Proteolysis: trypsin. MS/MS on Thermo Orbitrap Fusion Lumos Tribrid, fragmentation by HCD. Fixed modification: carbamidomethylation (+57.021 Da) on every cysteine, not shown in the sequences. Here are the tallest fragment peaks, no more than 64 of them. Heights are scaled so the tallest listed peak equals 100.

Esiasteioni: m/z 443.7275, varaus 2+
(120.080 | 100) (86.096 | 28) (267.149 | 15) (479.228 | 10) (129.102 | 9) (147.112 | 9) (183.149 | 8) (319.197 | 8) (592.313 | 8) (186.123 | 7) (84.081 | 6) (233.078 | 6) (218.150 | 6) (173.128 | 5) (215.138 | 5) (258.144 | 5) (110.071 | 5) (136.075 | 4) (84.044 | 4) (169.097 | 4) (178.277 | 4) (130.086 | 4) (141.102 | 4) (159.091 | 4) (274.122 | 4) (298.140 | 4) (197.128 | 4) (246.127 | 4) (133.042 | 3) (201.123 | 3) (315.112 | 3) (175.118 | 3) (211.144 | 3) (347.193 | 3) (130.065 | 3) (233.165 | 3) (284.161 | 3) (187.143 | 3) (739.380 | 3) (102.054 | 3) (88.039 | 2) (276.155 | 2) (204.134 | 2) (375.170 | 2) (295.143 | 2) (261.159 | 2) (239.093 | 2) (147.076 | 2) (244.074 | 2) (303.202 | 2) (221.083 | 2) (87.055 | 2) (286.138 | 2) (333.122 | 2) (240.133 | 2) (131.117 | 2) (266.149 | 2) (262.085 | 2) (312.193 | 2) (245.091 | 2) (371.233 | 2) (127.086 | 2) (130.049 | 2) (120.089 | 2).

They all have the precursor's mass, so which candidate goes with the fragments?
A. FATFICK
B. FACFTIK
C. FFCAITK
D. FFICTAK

Option D. How many b and y ions does each candidate match? 2 for A, 2 for B, 4 for C and 7 for D.

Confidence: high, 99%
Matched peaks:
mz,ion
84.081,K-NH3 immonium
86.096,L/I immonium
120.080,F immonium
129.102,y1-H2O
130.086,y1-NH3
133.042,C(cam) immonium
147.112,y1
201.123,y2-NH3
218.150,y2
233.165,int(FI-CO)
244.074,int(CT-H2O)
246.127,int(IC-CO)
261.159,int(FI)
262.085,int(CT)
267.149,a2
274.122,int(IC)
295.143,b2
315.112,int(CTA-H2O)
319.197,y3
333.122,int(CTA)
375.170,int(ICT)
479.228,y4
592.313,y5
739.380,y6